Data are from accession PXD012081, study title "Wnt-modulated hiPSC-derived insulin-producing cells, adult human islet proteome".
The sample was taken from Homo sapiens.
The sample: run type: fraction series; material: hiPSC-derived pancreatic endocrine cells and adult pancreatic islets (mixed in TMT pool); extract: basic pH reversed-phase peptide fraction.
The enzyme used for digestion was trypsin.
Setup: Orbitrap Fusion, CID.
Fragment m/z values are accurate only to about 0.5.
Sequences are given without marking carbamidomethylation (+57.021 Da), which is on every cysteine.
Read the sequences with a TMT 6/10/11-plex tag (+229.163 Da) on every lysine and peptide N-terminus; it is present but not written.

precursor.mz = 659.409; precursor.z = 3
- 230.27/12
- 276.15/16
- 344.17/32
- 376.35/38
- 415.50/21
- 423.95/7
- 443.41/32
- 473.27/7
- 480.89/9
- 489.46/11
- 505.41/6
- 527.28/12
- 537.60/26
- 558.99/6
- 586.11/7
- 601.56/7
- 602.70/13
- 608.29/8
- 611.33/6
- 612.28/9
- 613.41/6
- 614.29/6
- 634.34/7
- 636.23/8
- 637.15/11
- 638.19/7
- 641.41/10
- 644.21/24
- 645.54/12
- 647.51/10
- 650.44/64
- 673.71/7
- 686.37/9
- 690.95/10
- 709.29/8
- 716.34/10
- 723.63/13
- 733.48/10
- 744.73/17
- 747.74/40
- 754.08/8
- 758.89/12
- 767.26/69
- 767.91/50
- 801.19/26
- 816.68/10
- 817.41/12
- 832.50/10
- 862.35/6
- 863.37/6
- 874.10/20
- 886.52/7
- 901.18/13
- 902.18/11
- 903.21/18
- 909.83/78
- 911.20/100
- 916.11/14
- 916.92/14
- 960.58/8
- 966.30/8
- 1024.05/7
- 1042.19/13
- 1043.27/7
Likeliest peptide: NVPFSELNLKK (99%)
Elemental formula: C83[13C]12H157N18[15N]3O23 | Monoisotopic mass: 1975.2075 Da | Cleavages seen: 8 of 10 | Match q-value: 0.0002 | Species: Homo sapiens
Peaks accounted for:
y1: 376.35
y2: 733.48
y3^2: 423.95
y4: 960.58
y4^2: 480.89
y5^2: 537.60
y7^2: 645.54
y9^2: 767.26
y10^2: 817.41
b1: 344.17
b10^2: 801.19
b6-NH3: 886.52
b2 or b6-H2O^2: 443.41